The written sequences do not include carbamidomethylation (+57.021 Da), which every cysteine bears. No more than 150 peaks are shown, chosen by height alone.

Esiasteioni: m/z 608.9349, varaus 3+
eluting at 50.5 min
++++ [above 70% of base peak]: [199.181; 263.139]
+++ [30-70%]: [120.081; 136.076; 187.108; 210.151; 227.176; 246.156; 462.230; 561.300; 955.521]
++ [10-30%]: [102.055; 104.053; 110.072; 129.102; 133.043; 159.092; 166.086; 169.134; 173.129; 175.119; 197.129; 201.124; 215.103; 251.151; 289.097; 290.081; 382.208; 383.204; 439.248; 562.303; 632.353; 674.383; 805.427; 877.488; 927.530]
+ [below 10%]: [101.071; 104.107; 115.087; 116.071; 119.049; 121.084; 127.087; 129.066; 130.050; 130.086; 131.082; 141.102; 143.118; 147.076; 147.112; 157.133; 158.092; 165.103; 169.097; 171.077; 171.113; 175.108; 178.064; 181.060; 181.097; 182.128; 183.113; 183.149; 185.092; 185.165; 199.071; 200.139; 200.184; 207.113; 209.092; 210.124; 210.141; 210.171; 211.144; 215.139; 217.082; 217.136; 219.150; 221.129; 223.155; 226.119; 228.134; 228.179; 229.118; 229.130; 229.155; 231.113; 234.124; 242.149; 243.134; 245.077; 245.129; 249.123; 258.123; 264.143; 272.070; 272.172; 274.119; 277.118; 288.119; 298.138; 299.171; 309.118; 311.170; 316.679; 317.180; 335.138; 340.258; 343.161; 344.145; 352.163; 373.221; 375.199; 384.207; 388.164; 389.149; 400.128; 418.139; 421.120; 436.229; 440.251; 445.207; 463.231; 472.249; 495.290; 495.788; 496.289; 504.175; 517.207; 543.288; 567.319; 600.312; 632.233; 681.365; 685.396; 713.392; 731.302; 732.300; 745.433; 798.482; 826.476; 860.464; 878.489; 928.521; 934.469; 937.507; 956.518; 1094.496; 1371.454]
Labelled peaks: 175.119 y1 +R, 246.156 y2 +A, 375.199 y3 +E, 462.230 y4 +S, 561.300 y5 +V, 674.383 y6 +L, 805.427 y7 +M, 934.469 y8 +E, 1094.496 y9 +C, 215.103 b2 +DV, 344.145 b3 +E, 504.175 b4 +C, 632.233 b5 +Q, 731.302 b6 +V, 158.092 y1-17, 229.130 y2-17, 445.207 y4-17, 543.288 y5-18, 187.108 a2, 288.119 internal SEA, 388.164 internal CQV, 389.149 internal VEC, 400.128 internal ECQ-18, 418.139 internal ECQ, 421.120 internal CEM, 517.207 internal VECQ, 101.071 immonium Q, 102.055 immonium E, 104.053 immonium M, 133.043 immonium C(cam), 463.231 y4 isotope, 562.303 y5 isotope, 732.300 b6 isotope
Peptide matches:
  DVECQVCEMLVSEAR [near certain]
PTMs: only the fixed ones
Formula: C72H121N21O28S3
Monoisotopic mass: 1823.7852 Da
Mass error: -1.3 ppm
Explained intensity: 29%
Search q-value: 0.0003
Order not shown by the fragments: D1-V2

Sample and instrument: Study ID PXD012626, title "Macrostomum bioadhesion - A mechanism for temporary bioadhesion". The biological material was derived from Macrostomum lignano. Experimental condition: strain: DV1. Cleaved with trypsin. Instrument: Q Exactive; fragmentation: HCD.